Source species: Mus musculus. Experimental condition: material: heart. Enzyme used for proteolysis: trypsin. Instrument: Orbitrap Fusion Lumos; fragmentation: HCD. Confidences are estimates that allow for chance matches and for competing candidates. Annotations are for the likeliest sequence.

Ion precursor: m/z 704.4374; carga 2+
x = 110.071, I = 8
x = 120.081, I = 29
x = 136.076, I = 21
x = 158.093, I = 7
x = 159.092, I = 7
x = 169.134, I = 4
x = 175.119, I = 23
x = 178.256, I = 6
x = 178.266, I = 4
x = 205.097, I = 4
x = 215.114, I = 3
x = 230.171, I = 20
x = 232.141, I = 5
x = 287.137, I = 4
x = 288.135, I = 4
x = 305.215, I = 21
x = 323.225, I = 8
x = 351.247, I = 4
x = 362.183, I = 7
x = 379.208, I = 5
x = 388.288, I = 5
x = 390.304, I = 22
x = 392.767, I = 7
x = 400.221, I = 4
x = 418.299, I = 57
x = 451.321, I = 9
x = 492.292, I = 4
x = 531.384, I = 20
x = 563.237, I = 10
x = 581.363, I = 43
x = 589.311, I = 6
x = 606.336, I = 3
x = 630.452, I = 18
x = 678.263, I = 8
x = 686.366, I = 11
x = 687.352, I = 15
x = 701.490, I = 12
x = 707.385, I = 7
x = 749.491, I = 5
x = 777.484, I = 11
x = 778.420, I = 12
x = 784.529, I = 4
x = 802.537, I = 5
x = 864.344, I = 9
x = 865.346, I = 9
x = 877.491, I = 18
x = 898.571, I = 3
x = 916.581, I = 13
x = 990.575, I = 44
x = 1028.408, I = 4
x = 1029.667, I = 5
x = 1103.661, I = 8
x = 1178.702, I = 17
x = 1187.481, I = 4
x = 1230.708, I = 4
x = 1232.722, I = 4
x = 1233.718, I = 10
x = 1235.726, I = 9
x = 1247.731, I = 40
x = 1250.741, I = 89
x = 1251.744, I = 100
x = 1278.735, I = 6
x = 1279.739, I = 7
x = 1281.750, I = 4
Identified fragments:
m/z 175.119: y1 +R
m/z 232.141: y2 +G
m/z 379.208: y3 +F
m/z 492.292: y4 +L
m/z 606.336: y5 +N
m/z 707.385: y6 +T
m/z 778.420: y7 +A
m/z 877.491: y8 +V
m/z 990.575: y9 +L
m/z 418.299: b1 +(tmtpro)-I
m/z 531.384: b2 +L
m/z 630.452: b3 +V
m/z 701.490: b4 +A
m/z 802.537: b5 +T
m/z 916.581: b6 +N
m/z 1029.667: b7 +L
m/z 158.093: y1-NH3
m/z 215.114: y2-NH3
m/z 362.183: y3-NH3
m/z 589.311: y5-NH3
m/z 784.529: b5-H2O
m/z 898.571: b6-H2O
m/z 390.304: a1
m/z 287.137: int. ATN
m/z 400.221: int. ATNL
m/z 120.081: imm. F
m/z 305.215: whole tag
Rank 1: (tmtpro)-ILVATNLFGR
Estimated confidence: firm, 99%
Monoisotopic mass: 1406.8570 Da
Precursor error: +2.3 ppm
Intensity explained: 40%
Bonds covered: 9 of 9
Observed mass: 1406.860 Da